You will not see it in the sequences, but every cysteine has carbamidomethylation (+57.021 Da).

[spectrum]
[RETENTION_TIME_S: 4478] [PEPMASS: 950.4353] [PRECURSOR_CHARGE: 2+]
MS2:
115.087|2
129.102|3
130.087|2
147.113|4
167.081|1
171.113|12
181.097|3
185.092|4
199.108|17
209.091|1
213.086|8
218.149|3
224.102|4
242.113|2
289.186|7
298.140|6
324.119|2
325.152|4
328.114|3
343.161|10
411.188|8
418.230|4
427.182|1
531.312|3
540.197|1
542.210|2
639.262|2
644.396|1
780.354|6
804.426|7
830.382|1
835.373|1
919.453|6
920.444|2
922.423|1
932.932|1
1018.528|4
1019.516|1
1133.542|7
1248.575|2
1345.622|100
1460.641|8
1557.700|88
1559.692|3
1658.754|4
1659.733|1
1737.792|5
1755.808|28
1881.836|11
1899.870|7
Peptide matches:
1) GSPTPDPDDVDCLLEAAK (confidence 99%)
Modified residues: only the fixed ones
Molecular formula: C79H126N20O32S
Matched intensity: 90%
Bond coverage: 16 of 17
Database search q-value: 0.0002
From protein: Glycerol-3-phosphate dehydrogenase (Gpo3, Q8MR87)
Position in protein: 356-373
Protein's organism: Drosophila melanogaster
Observed mass: 1898.856 Da
Residues whose order the peaks leave open: G1-S2
Labelled peaks:
129.102 → y1-H2O
130.087 → y1-NH3
147.113 → y1
167.081 → internal SP-H2O
171.113 → internal PT-CO
181.097 → internal PT-H2O
185.092 → internal SP
199.108 → internal PT
213.086 → internal PD
218.149 → y2
224.102 → b3-H2O
242.113 → b3
289.186 → y3
325.152 → b4-H2O
328.114 → internal DPD
343.161 → b4
411.188 → internal PTPD
418.230 → y4
427.182 → internal PDDV
531.312 → y5
542.210 → internal PDDVD
639.262 → internal PDPDDV
644.396 → y6
804.426 → y7
919.453 → y8
1018.528 → y9
1133.542 → y10
1248.575 → y11
1345.622 → y12
1460.641 → y13
1557.700 → y14
1658.754 → y15
1737.792 → y16-H2O
1755.808 → y16
1899.870 → p

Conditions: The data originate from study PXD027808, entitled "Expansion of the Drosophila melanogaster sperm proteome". Source species: Drosophila melanogaster. Recorded for this sample: strain: w1118; material: sperm from seminal vesicles; time: 7 days old; medium: cornmeal medium. Proteins were proteolysed with trypsin. Measured on Q Exactive.